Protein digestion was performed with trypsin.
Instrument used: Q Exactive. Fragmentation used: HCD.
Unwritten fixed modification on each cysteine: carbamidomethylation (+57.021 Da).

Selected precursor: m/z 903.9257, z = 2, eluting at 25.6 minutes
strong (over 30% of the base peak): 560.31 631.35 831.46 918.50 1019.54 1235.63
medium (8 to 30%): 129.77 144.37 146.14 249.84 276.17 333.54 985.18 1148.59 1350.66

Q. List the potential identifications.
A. LNDNDSETSSLAGGAVTR
Estimated probability: 99%

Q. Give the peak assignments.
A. 1019.54 = y11 | 631.35 = y7 | 918.50 = y10 | 831.46 = y9 | 560.31 = y6 | 1235.63 = y13 | 1148.59 = y12 | 1350.66 = y14 | 276.17 = y2

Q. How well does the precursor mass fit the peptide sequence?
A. Taking 903.9269 as the calculated m/z, the error equals -1.3 ppm.